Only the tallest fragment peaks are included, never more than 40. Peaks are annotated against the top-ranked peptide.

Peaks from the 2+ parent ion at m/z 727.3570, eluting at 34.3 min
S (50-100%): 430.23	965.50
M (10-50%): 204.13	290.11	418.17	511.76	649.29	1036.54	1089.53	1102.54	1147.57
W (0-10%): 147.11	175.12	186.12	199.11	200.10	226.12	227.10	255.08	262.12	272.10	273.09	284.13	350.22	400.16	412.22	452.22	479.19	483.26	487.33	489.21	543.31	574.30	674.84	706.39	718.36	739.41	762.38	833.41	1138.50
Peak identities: 965.50 = y9, 1036.54 = y10, 204.13 = y2, 290.11 = b2, 418.17 = b3, 1147.57 = y11-NH3, 649.29 = PEHDGL internal, 739.41 = y7, 718.36 = parent-H2O++, 262.12 = a2, 487.33 = y5, 489.21 = b4, 272.10 = b2-H2O, 200.10 = QA internal, 400.16 = b3-H2O, 147.11 = y1, 674.84 = y12-H2O++, 479.19 = PEHD internal, 186.12 = y2-H2O, 483.26 = y9++
First choice: SW[+15.9949]QAPEHDGLLGK
P(correct): 75%
Close rivals: another sequence or form [25%]
Neutral mass: 1452.699 Da

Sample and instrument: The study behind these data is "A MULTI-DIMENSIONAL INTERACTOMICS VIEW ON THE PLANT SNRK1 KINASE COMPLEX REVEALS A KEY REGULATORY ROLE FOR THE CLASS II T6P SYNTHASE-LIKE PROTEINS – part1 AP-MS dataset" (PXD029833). Material from Arabidopsis thaliana was analysed. The digest was prepared with trypsin.